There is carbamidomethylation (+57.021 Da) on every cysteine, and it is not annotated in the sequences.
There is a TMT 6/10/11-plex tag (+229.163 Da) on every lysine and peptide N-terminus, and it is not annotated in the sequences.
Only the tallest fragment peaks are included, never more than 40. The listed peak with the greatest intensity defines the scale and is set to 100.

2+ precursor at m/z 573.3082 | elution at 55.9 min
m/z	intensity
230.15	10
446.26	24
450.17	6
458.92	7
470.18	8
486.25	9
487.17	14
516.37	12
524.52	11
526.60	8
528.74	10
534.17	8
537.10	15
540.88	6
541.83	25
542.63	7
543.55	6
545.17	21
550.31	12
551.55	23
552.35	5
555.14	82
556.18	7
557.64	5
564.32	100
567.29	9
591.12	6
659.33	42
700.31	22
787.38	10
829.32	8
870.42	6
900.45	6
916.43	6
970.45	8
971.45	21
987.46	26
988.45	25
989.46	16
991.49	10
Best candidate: SEVNPNTR [99%]
PTMs: only the fixed ones
Formula: C44[13C]4H81N14[15N]O17
Calculated mass: 1144.6039 Da
Explained intensity: 40%
Bond coverage: 6 of 7
Termini: one end was not made by the enzyme
Order not fixed by the main ion series: P5-N6
Ions assigned:
b_2+	446.26
y_4-NH3+	470.18
y_4+	487.17
b_3+	545.17
precursor-H2O++	564.32
b_4+	659.33
y_6+	700.31
y_7+	829.32
b_6+	870.42
b_7+	971.45

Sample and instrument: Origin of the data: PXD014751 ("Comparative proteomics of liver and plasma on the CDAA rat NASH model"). Derived from Rattus norvegicus. Sample conditions: strain: Han Wistar (RjHan:WI); time: 12 weeks on diet; diet: CDAA and CSAA animals mixed in one TMT plex. Enzymatic digestion was performed using trypsin. The fragmentation method was CID, and the measurements were made on Orbitrap Fusion Lumos. MS2 resolution: low (0.5 m/z tolerance).